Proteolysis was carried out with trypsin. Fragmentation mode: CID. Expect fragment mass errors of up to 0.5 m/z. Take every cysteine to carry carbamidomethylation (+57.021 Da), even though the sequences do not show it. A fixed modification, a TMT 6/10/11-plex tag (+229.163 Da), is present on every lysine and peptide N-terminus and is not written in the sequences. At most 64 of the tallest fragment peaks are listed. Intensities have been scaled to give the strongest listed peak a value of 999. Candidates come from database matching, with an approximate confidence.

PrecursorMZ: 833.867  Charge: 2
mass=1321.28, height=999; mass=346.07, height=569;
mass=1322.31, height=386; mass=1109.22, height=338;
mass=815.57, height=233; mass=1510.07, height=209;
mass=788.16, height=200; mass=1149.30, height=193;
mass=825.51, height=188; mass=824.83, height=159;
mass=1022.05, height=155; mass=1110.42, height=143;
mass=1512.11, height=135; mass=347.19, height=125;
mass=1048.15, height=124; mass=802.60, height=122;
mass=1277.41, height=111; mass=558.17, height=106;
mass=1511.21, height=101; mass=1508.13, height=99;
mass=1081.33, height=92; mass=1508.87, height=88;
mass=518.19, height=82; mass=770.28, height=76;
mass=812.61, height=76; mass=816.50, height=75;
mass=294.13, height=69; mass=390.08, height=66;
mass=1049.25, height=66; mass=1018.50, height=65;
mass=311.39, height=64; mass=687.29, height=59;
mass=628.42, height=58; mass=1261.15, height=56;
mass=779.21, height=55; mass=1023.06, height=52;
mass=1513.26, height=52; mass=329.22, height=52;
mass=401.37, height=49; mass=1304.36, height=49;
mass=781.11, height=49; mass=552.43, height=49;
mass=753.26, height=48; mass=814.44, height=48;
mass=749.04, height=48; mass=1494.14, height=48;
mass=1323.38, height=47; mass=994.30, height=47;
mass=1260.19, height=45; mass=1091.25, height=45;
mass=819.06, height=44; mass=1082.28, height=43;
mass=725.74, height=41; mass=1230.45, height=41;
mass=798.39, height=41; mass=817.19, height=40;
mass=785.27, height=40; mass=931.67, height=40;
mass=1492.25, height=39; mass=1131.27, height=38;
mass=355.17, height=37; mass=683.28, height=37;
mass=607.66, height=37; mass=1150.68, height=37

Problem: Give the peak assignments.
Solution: 346.07 (y3) | 390.08 (b1) | 518.19 (b2) | 558.17 (y5) | 819.06 (b5-17) | 824.83 (parent-18(2+)) | 825.51 (parent-17(2+)) | 994.30 (a6) | 1022.05 (b6) | 1023.06 (b6+i) | 1048.15 (y9) | 1049.25 (y9+i) | 1081.33 (a7) | 1091.25 (b7-18) | 1109.22 (b7) | 1131.27 (y10-18) | 1149.30 (y10) | 1277.41 (y11) | 1304.36 (b9-17) | 1321.28 (b9) | 1322.31 (b9+i)

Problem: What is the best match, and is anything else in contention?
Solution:
- CQTGCWSPDGNR: confident

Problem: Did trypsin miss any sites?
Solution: None.

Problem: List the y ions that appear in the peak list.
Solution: y3, y5, y9, y10 and y11.

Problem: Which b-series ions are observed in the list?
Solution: b1, b2, b6, b7 and b9.

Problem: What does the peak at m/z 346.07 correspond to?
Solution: Identity of m/z 346.07: y3 - the last 3 residues (GNR), charge 1+.